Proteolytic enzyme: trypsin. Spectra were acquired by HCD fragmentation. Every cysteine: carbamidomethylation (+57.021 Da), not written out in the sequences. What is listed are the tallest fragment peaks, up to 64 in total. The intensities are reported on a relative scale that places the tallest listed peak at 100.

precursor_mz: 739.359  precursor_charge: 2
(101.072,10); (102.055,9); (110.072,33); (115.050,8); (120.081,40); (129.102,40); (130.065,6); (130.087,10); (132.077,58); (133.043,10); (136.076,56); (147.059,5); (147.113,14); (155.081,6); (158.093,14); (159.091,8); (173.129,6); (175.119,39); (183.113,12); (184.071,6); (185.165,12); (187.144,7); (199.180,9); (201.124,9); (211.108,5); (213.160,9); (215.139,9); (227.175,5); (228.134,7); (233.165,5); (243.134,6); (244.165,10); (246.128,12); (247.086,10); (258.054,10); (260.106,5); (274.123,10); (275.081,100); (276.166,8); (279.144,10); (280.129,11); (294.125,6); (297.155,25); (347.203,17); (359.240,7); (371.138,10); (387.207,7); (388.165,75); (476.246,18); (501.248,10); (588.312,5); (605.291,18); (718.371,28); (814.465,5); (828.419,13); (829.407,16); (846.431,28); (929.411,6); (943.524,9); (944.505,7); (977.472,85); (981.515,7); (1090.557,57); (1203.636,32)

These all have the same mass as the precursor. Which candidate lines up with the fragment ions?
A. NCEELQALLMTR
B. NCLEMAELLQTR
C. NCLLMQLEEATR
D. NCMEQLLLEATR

C, sequence NCLLMQLEEATR. Matched ions (b and y): 4 for A, 6 for B, 13 for C and 6 for D.

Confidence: confident
Interpreted peaks: 175.119 y1+, 276.166 y2+, 347.203 y3+, 476.246 y4+, 605.291 y5+, 718.371 y6+, 846.431 y7+, 977.472 y8+, 1090.557 y9+, 1203.636 y10+, 275.081 b2+, 388.165 b3+, 501.248 b4+, 158.093 y1-NH3+, 828.419 y7-H2O+, 829.407 y7-NH3+, 258.054 b2-NH3+, 371.138 b3-NH3+, 247.086 a2+, 199.180 internal LL-CO, 215.139 internal LE-CO, 227.175 internal LL, 243.134 internal LE, 246.128 internal CL-CO, 260.106 internal MQ, 274.123 internal CL, 387.207 internal CLL, 101.072 imm Q, 102.055 imm E, 133.043 imm C(cam)